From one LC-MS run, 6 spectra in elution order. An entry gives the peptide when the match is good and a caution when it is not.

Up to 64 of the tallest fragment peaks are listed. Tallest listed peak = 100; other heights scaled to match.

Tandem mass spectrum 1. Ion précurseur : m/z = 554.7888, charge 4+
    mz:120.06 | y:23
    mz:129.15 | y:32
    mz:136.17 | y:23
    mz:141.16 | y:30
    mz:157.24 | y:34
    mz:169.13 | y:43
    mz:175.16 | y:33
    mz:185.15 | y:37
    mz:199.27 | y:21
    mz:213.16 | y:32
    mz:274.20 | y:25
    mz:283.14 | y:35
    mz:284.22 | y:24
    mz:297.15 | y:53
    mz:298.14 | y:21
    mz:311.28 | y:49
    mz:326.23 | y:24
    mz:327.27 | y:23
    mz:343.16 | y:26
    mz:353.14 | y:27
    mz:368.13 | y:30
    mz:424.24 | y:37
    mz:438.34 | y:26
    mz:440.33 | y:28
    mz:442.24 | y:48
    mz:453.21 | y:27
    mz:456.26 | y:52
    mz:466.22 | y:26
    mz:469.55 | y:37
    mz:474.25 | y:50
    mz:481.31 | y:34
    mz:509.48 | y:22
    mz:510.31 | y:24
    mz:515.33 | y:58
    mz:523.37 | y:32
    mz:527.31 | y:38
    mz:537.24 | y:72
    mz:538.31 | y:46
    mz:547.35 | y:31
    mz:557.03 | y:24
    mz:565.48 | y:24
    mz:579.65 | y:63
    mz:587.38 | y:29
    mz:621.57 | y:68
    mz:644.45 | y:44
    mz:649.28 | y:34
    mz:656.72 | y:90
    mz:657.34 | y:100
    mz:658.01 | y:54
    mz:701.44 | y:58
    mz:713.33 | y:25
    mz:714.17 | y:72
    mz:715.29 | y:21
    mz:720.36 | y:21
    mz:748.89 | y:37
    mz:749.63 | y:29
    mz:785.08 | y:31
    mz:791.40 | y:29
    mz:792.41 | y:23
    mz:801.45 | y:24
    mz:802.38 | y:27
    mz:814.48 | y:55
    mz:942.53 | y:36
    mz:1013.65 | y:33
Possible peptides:
* M(ox)YGLPAAAIAIW(kyn)HSAKPENR	85%
Calculated mass: 2215.1208 Da
Error: +2.4 ppm
Fragment annotation:
    mz:120.06 | y:23 | ann:a1
    mz:129.15 | y:32 | ann:unknown
    mz:136.17 | y:23 | ann:imm Y
    mz:141.16 | y:30 | ann:unknown
    mz:157.24 | y:34 | ann:y1-H2O
    mz:169.13 | y:43 | ann:unknown
    mz:175.16 | y:33 | ann:y1
    mz:185.15 | y:37 | ann:unknown
    mz:199.27 | y:21 | ann:unknown
    mz:213.16 | y:32 | ann:unknown
    mz:274.20 | y:25 | ann:unknown
    mz:283.14 | y:35 | ann:a2
    mz:284.22 | y:24 | ann:unknown
    mz:297.15 | y:53 | ann:unknown
    mz:298.14 | y:21 | ann:unknown
    mz:311.28 | y:49 | ann:b2
    mz:326.23 | y:24 | ann:unknown
    mz:327.27 | y:23 | ann:unknown
    mz:343.16 | y:26 | ann:unknown
    mz:353.14 | y:27 | ann:unknown
    mz:368.13 | y:30 | ann:b3
    mz:424.24 | y:37 | ann:unknown
    mz:438.34 | y:26 | ann:y11+++
    mz:440.33 | y:28 | ann:unknown
    mz:442.24 | y:48 | ann:unknown
    mz:453.21 | y:27 | ann:a4 or b9++
    mz:456.26 | y:52 | ann:unknown
    mz:466.22 | y:26 | ann:unknown
    mz:469.55 | y:37 | ann:unknown
    mz:474.25 | y:50 | ann:unknown
    mz:481.31 | y:34 | ann:b4
    mz:509.48 | y:22 | ann:unknown
    mz:510.31 | y:24 | ann:unknown
    mz:515.33 | y:58 | ann:y4
    mz:523.37 | y:32 | ann:unknown
    mz:527.31 | y:38 | ann:unknown
    mz:537.24 | y:72 | ann:unknown
    mz:538.31 | y:46 | ann:unknown
    mz:547.35 | y:31 | ann:y15+++
    mz:557.03 | y:24 | ann:unknown
    mz:565.48 | y:24 | ann:unknown
    mz:579.65 | y:63 | ann:y16+++
    mz:587.38 | y:29 | ann:unknown
    mz:621.57 | y:68 | ann:y10++
    mz:644.45 | y:44 | ann:unknown
    mz:649.28 | y:34 | ann:b6
    mz:656.72 | y:90 | ann:unknown
    mz:657.34 | y:100 | ann:y11++
    mz:658.01 | y:54 | ann:unknown
    mz:701.44 | y:58 | ann:unknown
    mz:713.33 | y:25 | ann:y12++
    mz:714.17 | y:72 | ann:unknown
    mz:715.29 | y:21 | ann:unknown
    mz:720.36 | y:21 | ann:b7
    mz:748.89 | y:37 | ann:y13++
    mz:749.63 | y:29 | ann:unknown
    mz:785.08 | y:31 | ann:unknown
    mz:791.40 | y:29 | ann:b8
    mz:792.41 | y:23 | ann:unknown
    mz:801.45 | y:24 | ann:y7
    mz:802.38 | y:27 | ann:unknown
    mz:814.48 | y:55 | ann:unknown
    mz:942.53 | y:36 | ann:unknown
    mz:1013.65 | y:33 | ann:unknown

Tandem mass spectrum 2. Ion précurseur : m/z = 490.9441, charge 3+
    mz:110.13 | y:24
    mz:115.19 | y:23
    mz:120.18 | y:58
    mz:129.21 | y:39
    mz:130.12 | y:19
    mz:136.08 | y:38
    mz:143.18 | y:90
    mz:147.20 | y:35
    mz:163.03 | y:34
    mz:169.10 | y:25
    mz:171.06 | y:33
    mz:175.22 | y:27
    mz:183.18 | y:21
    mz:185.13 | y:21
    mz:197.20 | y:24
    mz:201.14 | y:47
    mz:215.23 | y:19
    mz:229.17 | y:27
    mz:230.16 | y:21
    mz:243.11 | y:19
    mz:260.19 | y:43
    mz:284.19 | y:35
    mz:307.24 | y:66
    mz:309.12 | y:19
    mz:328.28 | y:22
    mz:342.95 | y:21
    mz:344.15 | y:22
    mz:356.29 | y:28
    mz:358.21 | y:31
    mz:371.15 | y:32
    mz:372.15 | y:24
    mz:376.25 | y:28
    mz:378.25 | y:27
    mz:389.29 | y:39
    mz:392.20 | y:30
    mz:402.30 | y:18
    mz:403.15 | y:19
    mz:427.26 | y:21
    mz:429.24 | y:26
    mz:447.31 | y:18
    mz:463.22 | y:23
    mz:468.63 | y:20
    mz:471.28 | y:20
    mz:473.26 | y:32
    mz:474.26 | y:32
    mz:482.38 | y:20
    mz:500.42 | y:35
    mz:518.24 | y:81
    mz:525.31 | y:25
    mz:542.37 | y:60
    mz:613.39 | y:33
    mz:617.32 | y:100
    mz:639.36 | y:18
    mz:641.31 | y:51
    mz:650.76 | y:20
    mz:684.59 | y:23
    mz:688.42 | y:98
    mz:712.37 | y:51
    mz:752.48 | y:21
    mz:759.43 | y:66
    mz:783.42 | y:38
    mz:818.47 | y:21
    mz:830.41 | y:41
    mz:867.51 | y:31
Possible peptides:
* GIDK(cam)AVAAAVEELK	70%
Fragment annotation:
    mz:110.13 | y:24 | ann:unknown
    mz:115.19 | y:23 | ann:unknown
    mz:120.18 | y:58 | ann:unknown
    mz:129.21 | y:39 | ann:unknown
    mz:130.12 | y:19 | ann:unknown
    mz:136.08 | y:38 | ann:unknown
    mz:143.18 | y:90 | ann:a2
    mz:147.20 | y:35 | ann:y1
    mz:163.03 | y:34 | ann:unknown
    mz:169.10 | y:25 | ann:unknown
    mz:171.06 | y:33 | ann:b2
    mz:175.22 | y:27 | ann:unknown
    mz:183.18 | y:21 | ann:unknown
    mz:185.13 | y:21 | ann:unknown
    mz:197.20 | y:24 | ann:unknown
    mz:201.14 | y:47 | ann:unknown
    mz:215.23 | y:19 | ann:unknown
    mz:229.17 | y:27 | ann:unknown
    mz:230.16 | y:21 | ann:unknown
    mz:243.11 | y:19 | ann:y2-NH3
    mz:260.19 | y:43 | ann:y2
    mz:284.19 | y:35 | ann:unknown
    mz:307.24 | y:66 | ann:unknown
    mz:309.12 | y:19 | ann:y5++
    mz:328.28 | y:22 | ann:unknown
    mz:342.95 | y:21 | ann:unknown
    mz:344.15 | y:22 | ann:unknown
    mz:356.29 | y:28 | ann:unknown
    mz:358.21 | y:31 | ann:unknown
    mz:371.15 | y:32 | ann:unknown
    mz:372.15 | y:24 | ann:unknown
    mz:376.25 | y:28 | ann:unknown
    mz:378.25 | y:27 | ann:unknown
    mz:389.29 | y:39 | ann:y3
    mz:392.20 | y:30 | ann:b8++
    mz:402.30 | y:18 | ann:unknown
    mz:403.15 | y:19 | ann:unknown
    mz:427.26 | y:21 | ann:unknown
    mz:429.24 | y:26 | ann:unknown
    mz:447.31 | y:18 | ann:unknown
    mz:463.22 | y:23 | ann:unknown
    mz:468.63 | y:20 | ann:unknown
    mz:471.28 | y:20 | ann:b4
    mz:473.26 | y:32 | ann:unknown
    mz:474.26 | y:32 | ann:unknown
    mz:482.38 | y:20 | ann:unknown
    mz:500.42 | y:35 | ann:unknown
    mz:518.24 | y:81 | ann:y4
    mz:525.31 | y:25 | ann:unknown
    mz:542.37 | y:60 | ann:unknown
    mz:613.39 | y:33 | ann:unknown
    mz:617.32 | y:100 | ann:y5
    mz:639.36 | y:18 | ann:unknown
    mz:641.31 | y:51 | ann:b6
    mz:650.76 | y:20 | ann:y12++
    mz:684.59 | y:23 | ann:unknown
    mz:688.42 | y:98 | ann:y6
    mz:712.37 | y:51 | ann:b7
    mz:752.48 | y:21 | ann:unknown
    mz:759.43 | y:66 | ann:y7
    mz:783.42 | y:38 | ann:b8
    mz:818.47 | y:21 | ann:unknown
    mz:830.41 | y:41 | ann:y8
    mz:867.51 | y:31 | ann:unknown

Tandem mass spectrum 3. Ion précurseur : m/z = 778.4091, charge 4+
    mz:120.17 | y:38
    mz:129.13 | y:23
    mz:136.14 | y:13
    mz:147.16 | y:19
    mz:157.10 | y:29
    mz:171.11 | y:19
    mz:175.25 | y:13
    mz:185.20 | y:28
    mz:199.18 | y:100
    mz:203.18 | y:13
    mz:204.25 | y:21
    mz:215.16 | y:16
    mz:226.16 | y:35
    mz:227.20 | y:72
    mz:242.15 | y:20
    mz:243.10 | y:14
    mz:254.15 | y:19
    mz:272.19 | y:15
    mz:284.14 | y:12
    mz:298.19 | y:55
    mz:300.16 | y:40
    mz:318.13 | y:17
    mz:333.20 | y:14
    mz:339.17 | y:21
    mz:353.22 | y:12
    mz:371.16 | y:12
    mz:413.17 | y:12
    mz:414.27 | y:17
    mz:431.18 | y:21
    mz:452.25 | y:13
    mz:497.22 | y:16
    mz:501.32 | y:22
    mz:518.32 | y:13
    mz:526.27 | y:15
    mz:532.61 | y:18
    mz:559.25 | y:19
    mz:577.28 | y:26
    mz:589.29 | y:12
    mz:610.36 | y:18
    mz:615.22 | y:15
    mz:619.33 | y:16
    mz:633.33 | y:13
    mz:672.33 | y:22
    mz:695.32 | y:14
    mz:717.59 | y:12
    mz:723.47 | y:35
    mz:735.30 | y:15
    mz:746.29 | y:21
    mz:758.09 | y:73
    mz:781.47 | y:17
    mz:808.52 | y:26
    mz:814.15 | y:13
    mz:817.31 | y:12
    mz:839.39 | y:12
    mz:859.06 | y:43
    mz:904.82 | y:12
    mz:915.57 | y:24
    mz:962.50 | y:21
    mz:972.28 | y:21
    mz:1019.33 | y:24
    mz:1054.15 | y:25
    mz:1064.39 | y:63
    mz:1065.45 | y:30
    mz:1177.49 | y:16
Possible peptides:
* STELQLPSSPQLITTPTLW(diox)HLGTPFEGK	80%
Fragment annotation:
    mz:120.17 | y:38 | ann:imm F
    mz:129.13 | y:23 | ann:y1-H2O
    mz:136.14 | y:13 | ann:unknown
    mz:147.16 | y:19 | ann:y1
    mz:157.10 | y:29 | ann:unknown
    mz:171.11 | y:19 | ann:b2-H2O
    mz:175.25 | y:13 | ann:unknown
    mz:185.20 | y:28 | ann:unknown
    mz:199.18 | y:100 | ann:unknown
    mz:203.18 | y:13 | ann:unknown
    mz:204.25 | y:21 | ann:y2
    mz:215.16 | y:16 | ann:unknown
    mz:226.16 | y:35 | ann:unknown
    mz:227.20 | y:72 | ann:unknown
    mz:242.15 | y:20 | ann:unknown
    mz:243.10 | y:14 | ann:unknown
    mz:254.15 | y:19 | ann:unknown
    mz:272.19 | y:15 | ann:unknown
    mz:284.14 | y:12 | ann:unknown
    mz:298.19 | y:55 | ann:unknown
    mz:300.16 | y:40 | ann:b3-H2O
    mz:318.13 | y:17 | ann:b3
    mz:333.20 | y:14 | ann:y3
    mz:339.17 | y:21 | ann:unknown
    mz:353.22 | y:12 | ann:unknown
    mz:371.16 | y:12 | ann:unknown
    mz:413.17 | y:12 | ann:b4-H2O
    mz:414.27 | y:17 | ann:unknown
    mz:431.18 | y:21 | ann:b4
    mz:452.25 | y:13 | ann:unknown
    mz:497.22 | y:16 | ann:unknown
    mz:501.32 | y:22 | ann:unknown
    mz:518.32 | y:13 | ann:unknown
    mz:526.27 | y:15 | ann:unknown
    mz:532.61 | y:18 | ann:unknown
    mz:559.25 | y:19 | ann:b5
    mz:577.28 | y:26 | ann:y5
    mz:589.29 | y:12 | ann:unknown
    mz:610.36 | y:18 | ann:unknown
    mz:615.22 | y:15 | ann:unknown
    mz:619.33 | y:16 | ann:unknown
    mz:633.33 | y:13 | ann:unknown
    mz:672.33 | y:22 | ann:b6
    mz:695.32 | y:14 | ann:unknown
    mz:717.59 | y:12 | ann:unknown
    mz:723.47 | y:35 | ann:y19+++
    mz:735.30 | y:15 | ann:y7
    mz:746.29 | y:21 | ann:unknown
    mz:758.09 | y:73 | ann:y13++
    mz:781.47 | y:17 | ann:unknown
    mz:808.52 | y:26 | ann:y14++
    mz:814.15 | y:13 | ann:unknown
    mz:817.31 | y:12 | ann:unknown
    mz:839.39 | y:12 | ann:b8-NH3
    mz:859.06 | y:43 | ann:y15++
    mz:904.82 | y:12 | ann:unknown
    mz:915.57 | y:24 | ann:y16++
    mz:962.50 | y:21 | ann:unknown
    mz:972.28 | y:21 | ann:y17++
    mz:1019.33 | y:24 | ann:unknown
    mz:1054.15 | y:25 | ann:unknown
    mz:1064.39 | y:63 | ann:unknown
    mz:1065.45 | y:30 | ann:unknown
    mz:1177.49 | y:16 | ann:unknown

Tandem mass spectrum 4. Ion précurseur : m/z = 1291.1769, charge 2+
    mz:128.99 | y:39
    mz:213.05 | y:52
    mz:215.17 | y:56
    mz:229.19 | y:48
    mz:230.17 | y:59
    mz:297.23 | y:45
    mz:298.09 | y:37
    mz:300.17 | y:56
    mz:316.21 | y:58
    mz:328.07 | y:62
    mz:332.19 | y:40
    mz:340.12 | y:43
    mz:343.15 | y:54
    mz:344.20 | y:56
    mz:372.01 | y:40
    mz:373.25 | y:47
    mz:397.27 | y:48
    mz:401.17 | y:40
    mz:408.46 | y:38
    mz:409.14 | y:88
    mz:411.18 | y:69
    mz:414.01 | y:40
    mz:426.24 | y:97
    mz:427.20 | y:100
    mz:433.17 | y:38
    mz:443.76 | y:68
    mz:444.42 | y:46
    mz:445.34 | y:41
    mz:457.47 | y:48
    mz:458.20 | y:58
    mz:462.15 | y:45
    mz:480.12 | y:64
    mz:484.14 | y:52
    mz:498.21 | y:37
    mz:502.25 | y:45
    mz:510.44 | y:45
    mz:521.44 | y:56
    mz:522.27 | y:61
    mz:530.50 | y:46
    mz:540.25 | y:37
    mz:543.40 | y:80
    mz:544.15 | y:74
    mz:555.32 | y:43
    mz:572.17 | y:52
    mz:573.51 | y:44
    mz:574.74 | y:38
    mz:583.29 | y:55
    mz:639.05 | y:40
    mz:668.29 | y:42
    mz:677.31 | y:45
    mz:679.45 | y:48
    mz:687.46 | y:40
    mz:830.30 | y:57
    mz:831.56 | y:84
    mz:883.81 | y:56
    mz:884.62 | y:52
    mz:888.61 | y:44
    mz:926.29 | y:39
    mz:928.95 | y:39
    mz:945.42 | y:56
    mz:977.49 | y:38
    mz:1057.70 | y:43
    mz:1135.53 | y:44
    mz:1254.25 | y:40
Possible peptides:
* QTITLGGC(cam)EIYTGQLNGTEVALLK isolated at M+2	25%
* Q(deam)TITLGGC(cam)EIYTGQLNGTEVALLK isolated at M+1	15%
* QTITLGGC(cam)EIYTGQLN(deam)GTEVALLK isolated at M+1	5%
The 1 Da shift has two readings: isotope or deamidation.
Fragment annotation (best match):
    mz:128.99 | y:39 | ann:unknown
    mz:213.05 | y:52 | ann:unknown
    mz:215.17 | y:56 | ann:unknown
    mz:229.19 | y:48 | ann:unknown
    mz:230.17 | y:59 | ann:b2
    mz:297.23 | y:45 | ann:unknown
    mz:298.09 | y:37 | ann:unknown
    mz:300.17 | y:56 | ann:unknown
    mz:316.21 | y:58 | ann:unknown
    mz:328.07 | y:62 | ann:unknown
    mz:332.19 | y:40 | ann:unknown
    mz:340.12 | y:43 | ann:unknown
    mz:343.15 | y:54 | ann:b3
    mz:344.20 | y:56 | ann:unknown
    mz:372.01 | y:40 | ann:unknown
    mz:373.25 | y:47 | ann:y3
    mz:397.27 | y:48 | ann:unknown
    mz:401.17 | y:40 | ann:unknown
    mz:408.46 | y:38 | ann:unknown
    mz:409.14 | y:88 | ann:unknown
    mz:411.18 | y:69 | ann:unknown
    mz:414.01 | y:40 | ann:unknown
    mz:426.24 | y:97 | ann:b4-H2O or y4-H2O
    mz:427.20 | y:100 | ann:unknown
    mz:433.17 | y:38 | ann:unknown
    mz:443.76 | y:68 | ann:unknown
    mz:444.42 | y:46 | ann:y4 or b4
    mz:445.34 | y:41 | ann:unknown
    mz:457.47 | y:48 | ann:unknown
    mz:458.20 | y:58 | ann:unknown
    mz:462.15 | y:45 | ann:unknown
    mz:480.12 | y:64 | ann:unknown
    mz:484.14 | y:52 | ann:unknown
    mz:498.21 | y:37 | ann:unknown
    mz:502.25 | y:45 | ann:unknown
    mz:510.44 | y:45 | ann:unknown
    mz:521.44 | y:56 | ann:unknown
    mz:522.27 | y:61 | ann:unknown
    mz:530.50 | y:46 | ann:unknown
    mz:540.25 | y:37 | ann:unknown
    mz:543.40 | y:80 | ann:y5
    mz:544.15 | y:74 | ann:unknown
    mz:555.32 | y:43 | ann:unknown
    mz:572.17 | y:52 | ann:unknown
    mz:573.51 | y:44 | ann:unknown
    mz:574.74 | y:38 | ann:unknown
    mz:583.29 | y:55 | ann:unknown
    mz:639.05 | y:40 | ann:unknown
    mz:668.29 | y:42 | ann:unknown
    mz:677.31 | y:45 | ann:unknown
    mz:679.45 | y:48 | ann:unknown
    mz:687.46 | y:40 | ann:unknown
    mz:830.30 | y:57 | ann:y8
    mz:831.56 | y:84 | ann:b8
    mz:883.81 | y:56 | ann:unknown
    mz:884.62 | y:52 | ann:unknown
    mz:888.61 | y:44 | ann:unknown
    mz:926.29 | y:39 | ann:unknown
    mz:928.95 | y:39 | ann:unknown
    mz:945.42 | y:56 | ann:unknown
    mz:977.49 | y:38 | ann:unknown
    mz:1057.70 | y:43 | ann:y10
    mz:1135.53 | y:44 | ann:unknown
    mz:1254.25 | y:40 | ann:unknown

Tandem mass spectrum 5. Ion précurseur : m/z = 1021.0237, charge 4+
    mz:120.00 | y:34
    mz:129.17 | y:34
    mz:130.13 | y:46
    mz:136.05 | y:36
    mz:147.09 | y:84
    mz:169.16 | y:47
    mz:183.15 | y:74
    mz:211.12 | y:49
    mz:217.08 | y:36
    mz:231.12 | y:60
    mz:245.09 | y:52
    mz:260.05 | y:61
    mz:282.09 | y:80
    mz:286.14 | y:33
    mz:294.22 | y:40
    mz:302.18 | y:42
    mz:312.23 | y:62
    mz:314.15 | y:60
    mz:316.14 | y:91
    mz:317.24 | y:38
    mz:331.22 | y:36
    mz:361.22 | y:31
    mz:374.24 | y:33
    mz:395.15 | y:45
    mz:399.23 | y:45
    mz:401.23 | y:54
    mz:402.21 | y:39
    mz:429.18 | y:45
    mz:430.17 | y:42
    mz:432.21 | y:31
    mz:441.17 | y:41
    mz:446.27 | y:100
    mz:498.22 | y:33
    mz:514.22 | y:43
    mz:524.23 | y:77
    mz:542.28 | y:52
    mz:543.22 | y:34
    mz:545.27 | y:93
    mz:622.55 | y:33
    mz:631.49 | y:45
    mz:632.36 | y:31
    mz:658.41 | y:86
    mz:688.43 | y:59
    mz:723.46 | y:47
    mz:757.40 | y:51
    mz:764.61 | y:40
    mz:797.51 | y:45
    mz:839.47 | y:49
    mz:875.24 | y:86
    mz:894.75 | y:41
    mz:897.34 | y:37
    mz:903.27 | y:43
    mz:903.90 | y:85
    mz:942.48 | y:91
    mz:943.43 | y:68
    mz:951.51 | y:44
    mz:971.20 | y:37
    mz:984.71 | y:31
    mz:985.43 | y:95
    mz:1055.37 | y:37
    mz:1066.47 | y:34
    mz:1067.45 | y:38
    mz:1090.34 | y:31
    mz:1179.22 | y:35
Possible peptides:
* ISEETHHALTE(me)LSTNAGYPITETLSGSGDLGQVLVDAIK	55%
* ISEE(me)THHALTELSTNAGYPITETLSGSGDLGQVLVDAIK	20%
* ISE(me)ETHHALTELSTNAGYPITETLSGSGDLGQVLVDAIK	5%
The site of the modification is ambiguous.
Fragment annotation (best match):
    mz:120.00 | y:34 | ann:unknown
    mz:129.17 | y:34 | ann:unknown
    mz:130.13 | y:46 | ann:unknown
    mz:136.05 | y:36 | ann:imm Y
    mz:147.09 | y:84 | ann:y1
    mz:169.16 | y:47 | ann:unknown
    mz:183.15 | y:74 | ann:unknown
    mz:211.12 | y:49 | ann:unknown
    mz:217.08 | y:36 | ann:unknown
    mz:231.12 | y:60 | ann:unknown
    mz:245.09 | y:52 | ann:unknown
    mz:260.05 | y:61 | ann:y2
    mz:282.09 | y:80 | ann:unknown
    mz:286.14 | y:33 | ann:unknown
    mz:294.22 | y:40 | ann:unknown
    mz:302.18 | y:42 | ann:a3
    mz:312.23 | y:62 | ann:unknown
    mz:314.15 | y:60 | ann:unknown
    mz:316.14 | y:91 | ann:unknown
    mz:317.24 | y:38 | ann:unknown
    mz:331.22 | y:36 | ann:y3
    mz:361.22 | y:31 | ann:unknown
    mz:374.24 | y:33 | ann:unknown
    mz:395.15 | y:45 | ann:unknown
    mz:399.23 | y:45 | ann:unknown
    mz:401.23 | y:54 | ann:unknown
    mz:402.21 | y:39 | ann:unknown
    mz:429.18 | y:45 | ann:unknown
    mz:430.17 | y:42 | ann:unknown
    mz:432.21 | y:31 | ann:unknown
    mz:441.17 | y:41 | ann:unknown
    mz:446.27 | y:100 | ann:y4
    mz:498.22 | y:33 | ann:unknown
    mz:514.22 | y:43 | ann:unknown
    mz:524.23 | y:77 | ann:unknown
    mz:542.28 | y:52 | ann:unknown
    mz:543.22 | y:34 | ann:unknown
    mz:545.27 | y:93 | ann:y5
    mz:622.55 | y:33 | ann:unknown
    mz:631.49 | y:45 | ann:unknown
    mz:632.36 | y:31 | ann:unknown
    mz:658.41 | y:86 | ann:y6
    mz:688.43 | y:59 | ann:b12++
    mz:723.46 | y:47 | ann:unknown
    mz:757.40 | y:51 | ann:y7
    mz:764.61 | y:40 | ann:unknown
    mz:797.51 | y:45 | ann:unknown
    mz:839.47 | y:49 | ann:b15++
    mz:875.24 | y:86 | ann:unknown
    mz:894.75 | y:41 | ann:unknown
    mz:897.34 | y:37 | ann:unknown
    mz:903.27 | y:43 | ann:unknown
    mz:903.90 | y:85 | ann:unknown
    mz:942.48 | y:91 | ann:y9
    mz:943.43 | y:68 | ann:y9 13C
    mz:951.51 | y:44 | ann:unknown
    mz:971.20 | y:37 | ann:unknown
    mz:984.71 | y:31 | ann:unknown
    mz:985.43 | y:95 | ann:unknown
    mz:1055.37 | y:37 | ann:unknown
    mz:1066.47 | y:34 | ann:unknown
    mz:1067.45 | y:38 | ann:unknown
    mz:1090.34 | y:31 | ann:unknown
    mz:1179.22 | y:35 | ann:unknown

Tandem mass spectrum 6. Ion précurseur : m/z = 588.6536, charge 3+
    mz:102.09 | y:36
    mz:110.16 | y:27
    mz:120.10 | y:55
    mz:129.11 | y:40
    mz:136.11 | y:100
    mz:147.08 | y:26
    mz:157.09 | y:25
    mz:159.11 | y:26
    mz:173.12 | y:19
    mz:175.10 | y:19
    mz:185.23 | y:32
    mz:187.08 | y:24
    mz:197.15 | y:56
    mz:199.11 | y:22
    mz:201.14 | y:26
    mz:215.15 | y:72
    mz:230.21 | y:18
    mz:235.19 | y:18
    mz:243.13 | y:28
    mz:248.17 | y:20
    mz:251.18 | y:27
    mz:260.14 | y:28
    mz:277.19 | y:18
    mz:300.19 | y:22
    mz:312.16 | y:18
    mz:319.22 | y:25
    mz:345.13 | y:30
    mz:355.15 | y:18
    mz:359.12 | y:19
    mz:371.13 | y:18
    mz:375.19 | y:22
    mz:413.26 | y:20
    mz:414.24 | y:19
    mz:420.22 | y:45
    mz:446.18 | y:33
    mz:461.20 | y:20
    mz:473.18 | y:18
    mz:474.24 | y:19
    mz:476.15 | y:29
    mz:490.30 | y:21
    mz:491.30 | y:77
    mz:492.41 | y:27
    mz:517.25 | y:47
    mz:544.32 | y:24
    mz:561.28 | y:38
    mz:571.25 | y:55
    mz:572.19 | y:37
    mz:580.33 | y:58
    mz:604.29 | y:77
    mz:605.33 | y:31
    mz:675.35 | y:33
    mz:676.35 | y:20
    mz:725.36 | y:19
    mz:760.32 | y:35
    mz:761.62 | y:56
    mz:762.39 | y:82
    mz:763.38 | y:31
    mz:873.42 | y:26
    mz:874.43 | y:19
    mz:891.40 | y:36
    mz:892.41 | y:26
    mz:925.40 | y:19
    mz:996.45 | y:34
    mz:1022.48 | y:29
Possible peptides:
* (ac)-EKIFEALESALATATK	50%
Fragment annotation:
    mz:102.09 | y:36 | ann:unknown
    mz:110.16 | y:27 | ann:unknown
    mz:120.10 | y:55 | ann:imm F
    mz:129.11 | y:40 | ann:y1-H2O
    mz:136.11 | y:100 | ann:unknown
    mz:147.08 | y:26 | ann:y1
    mz:157.09 | y:25 | ann:unknown
    mz:159.11 | y:26 | ann:unknown
    mz:173.12 | y:19 | ann:unknown
    mz:175.10 | y:19 | ann:unknown
    mz:185.23 | y:32 | ann:unknown
    mz:187.08 | y:24 | ann:unknown
    mz:197.15 | y:56 | ann:unknown
    mz:199.11 | y:22 | ann:unknown
    mz:201.14 | y:26 | ann:unknown
    mz:215.15 | y:72 | ann:unknown
    mz:230.21 | y:18 | ann:unknown
    mz:235.19 | y:18 | ann:unknown
    mz:243.13 | y:28 | ann:unknown
    mz:248.17 | y:20 | ann:y2
    mz:251.18 | y:27 | ann:unknown
    mz:260.14 | y:28 | ann:unknown
    mz:277.19 | y:18 | ann:unknown
    mz:300.19 | y:22 | ann:b2
    mz:312.16 | y:18 | ann:unknown
    mz:319.22 | y:25 | ann:y3
    mz:345.13 | y:30 | ann:b5++
    mz:355.15 | y:18 | ann:unknown
    mz:359.12 | y:19 | ann:unknown
    mz:371.13 | y:18 | ann:unknown
    mz:375.19 | y:22 | ann:unknown
    mz:413.26 | y:20 | ann:b3
    mz:414.24 | y:19 | ann:unknown
    mz:420.22 | y:45 | ann:y4
    mz:446.18 | y:33 | ann:y9++
    mz:461.20 | y:20 | ann:unknown
    mz:473.18 | y:18 | ann:y5-H2O
    mz:474.24 | y:19 | ann:y5-NH3
    mz:476.15 | y:29 | ann:unknown
    mz:490.30 | y:21 | ann:unknown
    mz:491.30 | y:77 | ann:y5
    mz:492.41 | y:27 | ann:y5 13C
    mz:517.25 | y:47 | ann:unknown
    mz:544.32 | y:24 | ann:unknown
    mz:561.28 | y:38 | ann:unknown
    mz:571.25 | y:55 | ann:unknown
    mz:572.19 | y:37 | ann:unknown
    mz:580.33 | y:58 | ann:unknown
    mz:604.29 | y:77 | ann:y6
    mz:605.33 | y:31 | ann:y6 13C
    mz:675.35 | y:33 | ann:y7
    mz:676.35 | y:20 | ann:unknown
    mz:725.36 | y:19 | ann:unknown
    mz:760.32 | y:35 | ann:b6
    mz:761.62 | y:56 | ann:unknown
    mz:762.39 | y:82 | ann:y8
    mz:763.38 | y:31 | ann:y8 13C
    mz:873.42 | y:26 | ann:b7
    mz:874.43 | y:19 | ann:unknown
    mz:891.40 | y:36 | ann:y9
    mz:892.41 | y:26 | ann:y9 13C
    mz:925.40 | y:19 | ann:unknown
    mz:996.45 | y:34 | ann:unknown
    mz:1022.48 | y:29 | ann:unknown

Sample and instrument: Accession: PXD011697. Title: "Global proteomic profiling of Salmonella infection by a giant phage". The sample was prepared from Salmonella phage SPN3US. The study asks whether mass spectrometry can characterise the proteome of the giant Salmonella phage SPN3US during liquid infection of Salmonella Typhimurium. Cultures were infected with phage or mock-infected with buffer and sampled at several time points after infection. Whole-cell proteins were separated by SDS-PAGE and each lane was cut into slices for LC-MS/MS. Conditions of this sample: material: cells; medium: M9CA medium with glucose. For digestion, trypsin was used. Mass spectrometer used: Orbitrap Fusion Lumos. MS2 resolution: low (0.5 m/z tolerance).